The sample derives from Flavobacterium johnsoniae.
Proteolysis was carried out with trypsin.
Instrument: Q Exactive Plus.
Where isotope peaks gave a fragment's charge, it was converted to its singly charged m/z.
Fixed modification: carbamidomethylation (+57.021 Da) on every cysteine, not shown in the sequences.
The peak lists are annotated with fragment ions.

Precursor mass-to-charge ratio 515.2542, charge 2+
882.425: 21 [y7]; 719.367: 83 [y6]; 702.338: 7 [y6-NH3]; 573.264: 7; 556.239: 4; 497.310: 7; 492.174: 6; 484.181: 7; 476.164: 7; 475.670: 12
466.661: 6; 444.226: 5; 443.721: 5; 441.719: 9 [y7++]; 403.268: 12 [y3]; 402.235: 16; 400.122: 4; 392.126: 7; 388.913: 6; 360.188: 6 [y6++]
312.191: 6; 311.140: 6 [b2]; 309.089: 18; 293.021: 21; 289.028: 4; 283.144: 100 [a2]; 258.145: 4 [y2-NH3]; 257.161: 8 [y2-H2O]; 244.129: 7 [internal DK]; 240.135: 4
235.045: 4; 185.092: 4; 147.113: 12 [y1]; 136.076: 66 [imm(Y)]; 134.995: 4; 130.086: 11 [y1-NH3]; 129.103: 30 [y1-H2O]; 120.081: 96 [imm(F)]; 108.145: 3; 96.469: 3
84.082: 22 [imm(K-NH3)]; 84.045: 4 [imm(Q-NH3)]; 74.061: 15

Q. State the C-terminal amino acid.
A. The residue is lysine (K).

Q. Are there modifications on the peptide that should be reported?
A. None to report.

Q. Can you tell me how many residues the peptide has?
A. 8 residues in total.

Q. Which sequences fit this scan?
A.
1. FYSNDKQK - 95%